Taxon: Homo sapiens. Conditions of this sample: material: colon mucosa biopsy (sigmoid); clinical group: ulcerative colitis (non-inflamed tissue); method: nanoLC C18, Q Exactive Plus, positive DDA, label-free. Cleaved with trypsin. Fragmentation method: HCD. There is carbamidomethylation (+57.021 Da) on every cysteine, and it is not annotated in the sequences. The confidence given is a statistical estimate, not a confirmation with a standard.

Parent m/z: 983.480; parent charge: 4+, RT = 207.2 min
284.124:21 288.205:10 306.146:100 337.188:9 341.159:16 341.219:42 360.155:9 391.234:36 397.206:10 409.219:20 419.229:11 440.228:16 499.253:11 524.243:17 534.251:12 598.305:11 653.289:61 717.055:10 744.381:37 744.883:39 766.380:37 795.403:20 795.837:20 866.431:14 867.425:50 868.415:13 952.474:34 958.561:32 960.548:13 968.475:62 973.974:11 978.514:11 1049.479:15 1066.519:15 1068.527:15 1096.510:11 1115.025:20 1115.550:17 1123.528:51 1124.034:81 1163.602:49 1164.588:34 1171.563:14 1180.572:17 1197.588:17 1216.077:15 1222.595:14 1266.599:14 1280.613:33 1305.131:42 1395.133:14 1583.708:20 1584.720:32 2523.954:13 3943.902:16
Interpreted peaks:
409.219	y3
524.243	y4
653.289	y5
766.380	y6
867.425	y7
968.475	y8
1096.510	y9
1197.588	y10
1123.528	y19^2
1180.572	y20^2
1216.077	y21^2
1280.613	y22^2
306.146	b3
419.229	b4
1115.025	y19-NH3^2
1171.563	y20-H2O^2
391.234	a4
341.159	internal-PGW
440.228	internal-PGWV
1124.034	y19^2 M+1
Peptide call: AAYIPGWVVNGEIEANPPRPEIDEDTQTTLEDFSR selected as M+1
Assignment confidence: likely, 75%
Alternatives: AAYIPGWVVN(deam)GEIEANPPRPEIDEDTQTTLEDFSR - unlikely, 10%
A deamidated peptide is hard to tell from a heavier isotope of the unmodified one.